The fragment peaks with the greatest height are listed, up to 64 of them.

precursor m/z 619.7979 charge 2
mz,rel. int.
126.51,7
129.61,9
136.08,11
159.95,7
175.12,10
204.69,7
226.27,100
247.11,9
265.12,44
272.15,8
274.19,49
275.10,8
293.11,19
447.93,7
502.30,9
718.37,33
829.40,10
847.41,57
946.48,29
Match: EYVESELN(deam)VR, 0.99
Calculated monoisotopic mass: 1237.5826 Da | Precursor mass error: -1.1 ppm | Share of listed intensity explained: 64% | Bond coverage: 6 of 9
Peak identities: 136.08 immonium Y, 175.12 y1, 265.12 a2, 274.19 y2, 275.10 b2-H2O, 293.11 b2, 502.30 y4, 718.37 y6, 829.40 y7-H2O, 847.41 y7, 946.48 y8

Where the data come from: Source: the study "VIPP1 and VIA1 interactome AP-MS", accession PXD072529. Organisms in this study: Synechocystis sp. PCC 6803 and Chlamydomonas reinhardtii. Conditions of this sample: extract: co-immunoprecipitation eluate, in-gel trypsin digest. Proteolytic enzyme: trypsin. The method of fragmentation was HCD.